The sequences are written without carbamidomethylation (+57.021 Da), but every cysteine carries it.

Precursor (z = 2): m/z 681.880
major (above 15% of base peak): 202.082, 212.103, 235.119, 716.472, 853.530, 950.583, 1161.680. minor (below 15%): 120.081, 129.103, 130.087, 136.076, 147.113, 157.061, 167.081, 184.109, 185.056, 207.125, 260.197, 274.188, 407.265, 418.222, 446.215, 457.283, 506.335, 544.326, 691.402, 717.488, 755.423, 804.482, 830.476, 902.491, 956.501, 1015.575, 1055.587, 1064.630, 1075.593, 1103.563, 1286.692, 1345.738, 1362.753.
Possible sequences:
#1 SNPNPHPIVFLK | 0.99
Elemental formula: C64H99N17O16; Theoretical neutral mass: 1361.7456 Da; Explained intensity: 78%; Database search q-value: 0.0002; Source protein: Protein tramtrack, beta isoform-like isoform X9 (LOC113508048, A0A7E5X0X9); Position in protein: 63-74; Protein's organism: Trichoplusia ni; Observed mass: 1361.745 Da; Order not fixed by the main ion series: S1-N2, P7-I8
Peak labels: y1 at 147.113; y2 at 260.197; y3 at 407.265; y4 at 506.335; y6 at 716.472; y7 at 853.530; y8 at 950.583; y9 at 1064.630; y10 at 1161.680; b2 at 202.082; b9 at 956.501; b10 at 1103.563; y1-H2O at 129.103; y1-NH3 at 130.087; b2-NH3 at 185.056; p at 1362.753; int. NP-CO at 184.109; int. PH-CO at 207.125; int. NP at 212.103; int. PH at 235.119; int. PNPH at 446.215; int. PIVF at 457.283; int. PHPIV at 544.326; immonium F at 120.081

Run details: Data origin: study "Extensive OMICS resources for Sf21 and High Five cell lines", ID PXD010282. Species in the dataset: Spodoptera frugiperda and Trichoplusia ni. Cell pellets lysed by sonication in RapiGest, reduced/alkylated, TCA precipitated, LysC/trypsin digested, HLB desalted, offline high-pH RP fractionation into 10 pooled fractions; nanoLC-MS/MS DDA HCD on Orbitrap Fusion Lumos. Recorded for this sample: strain: High Five; material: cells; extract: tryptic peptides, high pH reversed-phase prefractionated; method: MaxQuant Andromeda peak list, HCD FTMS. Protease for the digest: trypsin. The peak lists were processed by MaxQuant, which moves fragments of known charge to their 1+ m/z.